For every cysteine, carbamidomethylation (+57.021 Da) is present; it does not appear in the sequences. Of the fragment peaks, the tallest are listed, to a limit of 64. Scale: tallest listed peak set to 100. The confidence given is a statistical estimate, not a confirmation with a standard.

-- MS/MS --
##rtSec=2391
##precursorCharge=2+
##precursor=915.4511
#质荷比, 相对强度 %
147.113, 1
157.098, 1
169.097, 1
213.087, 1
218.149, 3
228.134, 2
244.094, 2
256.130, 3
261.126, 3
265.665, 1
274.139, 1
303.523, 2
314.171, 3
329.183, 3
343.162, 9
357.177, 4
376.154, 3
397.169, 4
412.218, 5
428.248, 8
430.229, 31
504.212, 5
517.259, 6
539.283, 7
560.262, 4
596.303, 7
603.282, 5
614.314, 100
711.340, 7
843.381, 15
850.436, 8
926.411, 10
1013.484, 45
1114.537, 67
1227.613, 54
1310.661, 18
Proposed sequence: VGADLM[Oxidation]LTGLNDPSPDAK
Conf.: 99%
Chemical formula: C77H128N20O29S | Monoisotopic mass: 1828.8877 Da | Mass error: -0.0 ppm | Bond coverage: 12 of 17 | Taxon: Chlamydomonas reinhardtii | Order not shown by the fragments: V1-G2, L5-M6, G9-L10, N11-D12, P15-D16
Peak labels: y1 +K 147.113 | y2 +A 218.149 | y4 +PD 430.229 | y5 +S 517.259 | y6 +P 614.314 | y8 +ND 843.381 | y10 +GL 1013.484 | y11 +T 1114.537 | y12 +L 1227.613 | b2 +VG 157.098 | b3 +A 228.134 | b4 +D 343.162 | b6 +LM[Oxidation] 603.282 | y4-H2O 412.218 | y6-H2O 596.303 | y7-H2O 711.340 | y13-CH4SO 1310.661 | b6-CH4SO 539.283 | internal DP 213.087 | internal GAD 244.094 | internal LM[Oxidation] 261.126 | internal GADL 357.177 | internal DLM[Oxidation] 376.154 | internal DPSP 397.169

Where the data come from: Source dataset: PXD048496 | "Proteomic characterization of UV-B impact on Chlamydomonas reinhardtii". This sample is of Chlamydomonas reinhardtii origin. Experimental condition: material: cells, membrane-enriched pellet; treatment: control (UV-B blocked); time: 16 h; medium: High Salt Medium. The peptides come from proteins digested with trypsin. Data acquired on Q Exactive HF.